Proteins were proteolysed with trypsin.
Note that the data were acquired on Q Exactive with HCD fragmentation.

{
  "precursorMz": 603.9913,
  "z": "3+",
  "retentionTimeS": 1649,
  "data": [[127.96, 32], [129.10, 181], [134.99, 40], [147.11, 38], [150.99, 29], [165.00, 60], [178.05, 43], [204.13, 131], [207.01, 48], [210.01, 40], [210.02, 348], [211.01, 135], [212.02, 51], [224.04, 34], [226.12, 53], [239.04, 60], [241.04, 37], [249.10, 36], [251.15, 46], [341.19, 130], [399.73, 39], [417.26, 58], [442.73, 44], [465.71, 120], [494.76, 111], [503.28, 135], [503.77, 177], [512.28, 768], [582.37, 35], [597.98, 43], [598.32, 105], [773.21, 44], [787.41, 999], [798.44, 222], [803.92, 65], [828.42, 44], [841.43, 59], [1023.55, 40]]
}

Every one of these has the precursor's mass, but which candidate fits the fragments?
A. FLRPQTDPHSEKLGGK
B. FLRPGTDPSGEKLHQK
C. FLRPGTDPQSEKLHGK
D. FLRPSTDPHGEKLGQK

C

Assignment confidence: 99%
Peak identities: 129.10 is y1-H2O, 147.11 is y1, 204.13 is y2, 226.12 is internal PQ, 251.15 is internal LH, 341.19 is y3, 399.73 is y7^2, 417.26 is b3, 442.73 is b8^2, 503.28 is y9-H2O^2, 503.77 is y9-NH3^2, 512.28 is y9^2, 582.37 is y5, 597.98 is p-H2O^3, 598.32 is p-NH3^3, 787.41 is b7, 798.44 is y7, 803.92 is b14^2, 1023.55 is y9